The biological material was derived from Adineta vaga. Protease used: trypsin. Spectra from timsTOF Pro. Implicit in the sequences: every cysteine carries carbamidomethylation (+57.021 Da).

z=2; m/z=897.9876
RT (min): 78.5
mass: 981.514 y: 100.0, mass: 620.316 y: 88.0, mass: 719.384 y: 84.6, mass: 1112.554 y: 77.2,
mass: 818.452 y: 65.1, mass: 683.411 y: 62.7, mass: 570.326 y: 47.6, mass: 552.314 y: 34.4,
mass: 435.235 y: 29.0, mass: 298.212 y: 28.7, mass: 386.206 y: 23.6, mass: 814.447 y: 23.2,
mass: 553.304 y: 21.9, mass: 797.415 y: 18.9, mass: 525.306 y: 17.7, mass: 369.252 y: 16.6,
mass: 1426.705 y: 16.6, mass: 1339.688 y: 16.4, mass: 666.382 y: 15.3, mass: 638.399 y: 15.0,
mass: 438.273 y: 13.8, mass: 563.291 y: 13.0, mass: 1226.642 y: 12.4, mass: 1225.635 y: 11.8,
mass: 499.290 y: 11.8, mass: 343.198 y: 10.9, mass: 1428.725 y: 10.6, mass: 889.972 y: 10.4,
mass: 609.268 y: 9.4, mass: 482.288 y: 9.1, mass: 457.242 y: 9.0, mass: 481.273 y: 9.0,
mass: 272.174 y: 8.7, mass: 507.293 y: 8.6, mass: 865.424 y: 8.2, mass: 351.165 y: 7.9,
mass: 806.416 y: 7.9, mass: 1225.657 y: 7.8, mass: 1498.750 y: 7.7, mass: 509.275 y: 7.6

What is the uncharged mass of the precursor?
1793.961 Da, found by subtracting 1.00728 from the m/z and multiplying the difference by 2.

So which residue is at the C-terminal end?
Arginine, i.e. R.

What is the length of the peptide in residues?
Peptide length = 16 residues.

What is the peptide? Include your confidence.
* AIIASNIMYVVGQYPR: confident, 99%

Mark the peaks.
272.174,y2
435.235,y3
563.291,y4
620.316,y5
719.384,y6
818.452,y7
981.514,y8
1112.554,y9
1225.635,y10
1339.688,y11
1426.705,y12
298.212,b3
369.252,b4
570.326,b6
683.411,b7
814.447,b8
438.273,b5-H2O
552.314,b6-H2O
553.304,b6-NH3
666.382,b7-NH3
797.415,b8-NH3
386.206,int. IASN
1226.642,y10 isotope

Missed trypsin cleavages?
No, none.